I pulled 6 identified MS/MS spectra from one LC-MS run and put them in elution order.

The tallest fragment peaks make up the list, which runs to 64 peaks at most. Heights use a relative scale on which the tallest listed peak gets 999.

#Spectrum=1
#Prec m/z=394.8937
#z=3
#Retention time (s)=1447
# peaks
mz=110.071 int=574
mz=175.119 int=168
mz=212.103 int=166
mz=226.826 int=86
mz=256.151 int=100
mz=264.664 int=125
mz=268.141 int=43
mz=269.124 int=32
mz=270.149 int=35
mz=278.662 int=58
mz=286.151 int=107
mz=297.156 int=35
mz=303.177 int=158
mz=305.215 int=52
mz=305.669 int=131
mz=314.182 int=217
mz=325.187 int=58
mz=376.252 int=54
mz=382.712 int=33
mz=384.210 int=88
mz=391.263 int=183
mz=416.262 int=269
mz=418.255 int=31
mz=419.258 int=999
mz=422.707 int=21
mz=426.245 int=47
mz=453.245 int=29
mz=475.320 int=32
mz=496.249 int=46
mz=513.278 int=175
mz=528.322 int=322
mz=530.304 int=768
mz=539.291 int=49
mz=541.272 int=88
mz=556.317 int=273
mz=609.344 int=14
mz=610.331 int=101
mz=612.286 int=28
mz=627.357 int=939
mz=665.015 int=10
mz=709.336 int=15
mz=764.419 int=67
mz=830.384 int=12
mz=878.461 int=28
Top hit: (+304.21)-NHPNIQR (0.99)
Modified residues: a TMTpro tag on the N-terminus
Calculated mass: 1181.6590 Da
Peak assignments: imm(H) (110.071); y1 (175.119); internal-PN (212.103); b2-17(2+) (270.149); b2(2+) (278.662); y2-17 (286.151); y2 (303.177); cleaved tag (305.215); y5-17(2+) (305.669); y5(2+) (314.182); internal-PNI (325.187); y6(2+) (382.712); b4(2+) (384.210); a1 (391.263); y3 (416.262); b1 (419.258); internal-PNIQ (453.245); y4-17 (513.278); a2 (528.322); y4 (530.304); b2-17 (539.291); b2 (556.317); y5-17 (610.331); y5 (627.357); y6 (764.419)

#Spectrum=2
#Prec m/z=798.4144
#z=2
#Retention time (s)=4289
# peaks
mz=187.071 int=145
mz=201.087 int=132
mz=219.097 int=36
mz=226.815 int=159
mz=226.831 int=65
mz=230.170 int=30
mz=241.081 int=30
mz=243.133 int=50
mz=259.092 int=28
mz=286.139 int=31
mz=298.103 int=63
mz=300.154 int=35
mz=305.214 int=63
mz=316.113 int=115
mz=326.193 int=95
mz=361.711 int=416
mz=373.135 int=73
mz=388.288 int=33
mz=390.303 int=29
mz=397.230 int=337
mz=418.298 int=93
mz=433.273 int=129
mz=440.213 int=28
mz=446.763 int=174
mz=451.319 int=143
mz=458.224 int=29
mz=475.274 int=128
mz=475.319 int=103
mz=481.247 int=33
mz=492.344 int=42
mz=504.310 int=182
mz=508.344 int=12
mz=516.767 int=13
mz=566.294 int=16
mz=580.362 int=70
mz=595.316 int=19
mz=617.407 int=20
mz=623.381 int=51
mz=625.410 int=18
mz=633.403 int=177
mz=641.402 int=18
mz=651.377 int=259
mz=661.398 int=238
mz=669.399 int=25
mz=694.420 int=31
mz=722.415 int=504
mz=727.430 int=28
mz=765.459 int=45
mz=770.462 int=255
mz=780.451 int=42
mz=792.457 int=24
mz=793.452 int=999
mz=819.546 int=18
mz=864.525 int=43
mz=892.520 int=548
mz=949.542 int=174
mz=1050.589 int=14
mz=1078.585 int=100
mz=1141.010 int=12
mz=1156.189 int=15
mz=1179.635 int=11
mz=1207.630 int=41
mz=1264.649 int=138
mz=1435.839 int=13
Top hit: (+304.21)-QAFAAVGEEGLEA (0.99)
Modified residues: a TMTpro tag on the N-terminus
Calculated mass: 1594.8163 Da
Peak assignments: internal-GE (187.071); y2-18 (201.087); y2 (219.097); internal-EE-18 (241.081); internal-LE (243.133); internal-EE (259.092); internal-VGE (286.139); internal-GEE-18 (298.103); internal-EGL (300.154); cleaved tag (305.214); internal-GEE (316.113); internal-GEEG (373.135); b1 (433.273); b2 (504.310); a3 (623.381); b3 (651.377); a4 (694.420); b4 (722.415); a5 (765.459); b5 (793.452); a6 (864.525); b6 (892.520); b7 (949.542); a8 (1050.589); b8 (1078.585); a9 (1179.635); b9 (1207.630); b10 (1264.649)

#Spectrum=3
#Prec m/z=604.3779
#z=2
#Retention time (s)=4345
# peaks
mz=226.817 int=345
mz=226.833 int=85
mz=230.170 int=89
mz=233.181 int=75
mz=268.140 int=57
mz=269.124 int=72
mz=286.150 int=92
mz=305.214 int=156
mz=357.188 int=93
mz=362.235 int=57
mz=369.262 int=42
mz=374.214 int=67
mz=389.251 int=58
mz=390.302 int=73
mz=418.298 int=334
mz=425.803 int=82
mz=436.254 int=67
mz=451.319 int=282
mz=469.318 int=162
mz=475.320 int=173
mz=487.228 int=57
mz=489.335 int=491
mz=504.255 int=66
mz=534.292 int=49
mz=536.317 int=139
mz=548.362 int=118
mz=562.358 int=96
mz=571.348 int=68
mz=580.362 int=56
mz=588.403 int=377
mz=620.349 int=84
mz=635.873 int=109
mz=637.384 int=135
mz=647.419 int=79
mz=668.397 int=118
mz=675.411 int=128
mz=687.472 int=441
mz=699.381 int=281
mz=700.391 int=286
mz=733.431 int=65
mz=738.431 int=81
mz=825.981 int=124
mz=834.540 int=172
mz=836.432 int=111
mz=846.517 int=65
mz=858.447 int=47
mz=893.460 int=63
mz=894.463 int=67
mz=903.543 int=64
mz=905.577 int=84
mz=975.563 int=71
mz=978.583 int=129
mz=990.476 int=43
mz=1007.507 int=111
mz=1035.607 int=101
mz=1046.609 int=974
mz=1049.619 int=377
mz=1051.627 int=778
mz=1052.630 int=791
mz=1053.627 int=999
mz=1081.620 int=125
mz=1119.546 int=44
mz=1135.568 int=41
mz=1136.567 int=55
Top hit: (+304.21)-GLIVFAQR (0.99)
Modified residues: a TMTpro tag on the N-terminus
Calculated mass: 1206.7409 Da
Peak assignments: y2-17 (286.150); cleaved tag (305.214); y3-17 (357.188); b1 (362.235); y3 (374.214); b2 (475.320); y4-17 (504.255); b3 (588.403); y5 (620.349); b4 (687.472); y6 (733.431); b5 (834.540); y7 (846.517); b6 (905.577)
Apparently also in the isolation window: (+304.21)-LAWQNGHYFTLR [z=3] - y3 (389.251); b2 (489.335); y4 (536.317); b3 (675.411); y5 (699.381); y7 (893.460); y8 (1007.507); y9 (1135.568)

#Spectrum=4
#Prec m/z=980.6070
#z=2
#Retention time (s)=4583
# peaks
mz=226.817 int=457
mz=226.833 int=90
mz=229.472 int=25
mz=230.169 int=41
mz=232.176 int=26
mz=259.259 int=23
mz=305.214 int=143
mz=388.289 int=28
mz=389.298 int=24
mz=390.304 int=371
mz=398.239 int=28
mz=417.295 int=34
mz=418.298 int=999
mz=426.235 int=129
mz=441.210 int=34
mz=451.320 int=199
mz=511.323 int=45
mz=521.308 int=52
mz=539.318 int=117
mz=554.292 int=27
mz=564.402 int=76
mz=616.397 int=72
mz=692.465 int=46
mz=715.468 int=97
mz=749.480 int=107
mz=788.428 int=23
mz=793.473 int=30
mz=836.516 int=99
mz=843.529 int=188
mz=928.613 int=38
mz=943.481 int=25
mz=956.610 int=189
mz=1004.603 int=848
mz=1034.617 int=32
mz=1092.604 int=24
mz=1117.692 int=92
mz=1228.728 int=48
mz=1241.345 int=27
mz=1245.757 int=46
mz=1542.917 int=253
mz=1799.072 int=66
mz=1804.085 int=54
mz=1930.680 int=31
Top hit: (+304.21)-IPTVQIPASGQLK(+304.21) (0.99)
Modified residues: a TMTpro tag on the N-terminus and a TMTpro tag on K13
Calculated mass: 1959.2014 Da
Peak assignments: cleaved tag (305.214); a1 (390.304); b1 (418.298); internal-PTVQ (426.235); internal-PASGQ (441.210); y1 (451.320); internal-PTVQI (539.318); internal-PASGQL (554.292); y2 (564.402); b3 (616.397); y3 (692.465); b4 (715.468); y4 (749.480); y5 (836.516); b5 (843.529); a6 (928.613); b6 (956.610); y7 (1004.603); y8 (1117.692); y9-17 (1228.728); y9 (1245.757); y12 (1542.917)

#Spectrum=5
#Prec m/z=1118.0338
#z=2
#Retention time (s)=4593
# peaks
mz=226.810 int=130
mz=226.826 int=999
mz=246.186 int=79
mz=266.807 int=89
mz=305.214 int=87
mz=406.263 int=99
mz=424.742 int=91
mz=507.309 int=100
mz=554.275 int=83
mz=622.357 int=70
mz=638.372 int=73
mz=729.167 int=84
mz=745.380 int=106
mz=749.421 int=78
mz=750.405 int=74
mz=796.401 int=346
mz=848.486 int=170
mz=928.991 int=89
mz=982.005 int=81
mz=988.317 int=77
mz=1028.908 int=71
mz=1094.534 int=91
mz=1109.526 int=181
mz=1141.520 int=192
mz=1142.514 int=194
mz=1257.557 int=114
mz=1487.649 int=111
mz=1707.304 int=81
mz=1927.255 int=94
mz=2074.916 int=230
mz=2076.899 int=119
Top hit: (+304.21)-TTNQVMDTEDLEMFTR (0.90)
Modified residues: a TMTpro tag on the N-terminus
Calculated mass: 2234.0520 Da
Peak assignments: cleaved tag (305.214); b1 (406.263); b2 (507.309); y4 (554.275); y6 (796.401); b5 (848.486); b7 (1094.534); parent-17(2+) (1109.526); y9 (1141.520); y9 13C (1142.514)

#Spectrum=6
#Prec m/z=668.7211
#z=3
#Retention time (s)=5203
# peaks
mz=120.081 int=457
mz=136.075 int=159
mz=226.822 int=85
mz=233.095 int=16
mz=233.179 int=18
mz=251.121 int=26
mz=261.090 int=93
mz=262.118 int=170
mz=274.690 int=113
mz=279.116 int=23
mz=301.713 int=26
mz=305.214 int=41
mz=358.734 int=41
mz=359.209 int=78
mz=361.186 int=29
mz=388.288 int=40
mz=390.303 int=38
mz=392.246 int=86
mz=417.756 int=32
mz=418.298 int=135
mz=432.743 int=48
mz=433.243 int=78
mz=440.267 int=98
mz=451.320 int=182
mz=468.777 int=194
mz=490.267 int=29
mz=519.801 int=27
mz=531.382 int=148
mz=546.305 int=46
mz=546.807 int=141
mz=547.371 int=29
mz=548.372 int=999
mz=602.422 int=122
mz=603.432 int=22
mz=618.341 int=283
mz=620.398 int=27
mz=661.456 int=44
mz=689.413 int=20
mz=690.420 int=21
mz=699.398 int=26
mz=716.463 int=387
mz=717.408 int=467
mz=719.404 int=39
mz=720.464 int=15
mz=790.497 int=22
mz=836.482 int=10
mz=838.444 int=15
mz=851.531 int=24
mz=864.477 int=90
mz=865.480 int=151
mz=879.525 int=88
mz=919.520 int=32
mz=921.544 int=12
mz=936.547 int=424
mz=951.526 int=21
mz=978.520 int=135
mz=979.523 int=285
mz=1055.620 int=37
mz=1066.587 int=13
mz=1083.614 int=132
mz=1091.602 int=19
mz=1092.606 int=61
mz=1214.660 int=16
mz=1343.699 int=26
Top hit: (+304.21)-IIANYGFMEIPK(+304.21) (0.99)
Modified residues: a TMTpro tag on the N-terminus and a TMTpro tag on K12
Calculated mass: 2003.1411 Da
Peak assignments: imm(F) (120.081); imm(Y) (136.075); internal-ME-28 (233.095); internal-FM-28 (251.121); internal-ME (261.090); y2(2+) (274.690); internal-FM (279.116); cleaved tag (305.214); a1 (390.303); b1 (418.298); y1 (451.320); b2 (531.382); y2 (548.372); b3 (602.422); y3 (661.456); b4 (716.463); y4 (790.497); a5 (851.531); b5 (879.525); b6-17 (919.520); y5 (921.544); b6 (936.547); a7 (1055.620); b7-17 (1066.587); b7 (1083.614); b8 (1214.660); b9 (1343.699)

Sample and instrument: Source species: Bdellovibrio bacteriovorus HD100. Recorded for this sample: strain: HD100 and K-12 MG1655; material: cell pellet; genotype: wild type; medium: Ca/HEPES buffer. The proteins underwent trypsin digestion. These spectra were measured on Orbitrap Fusion Lumos.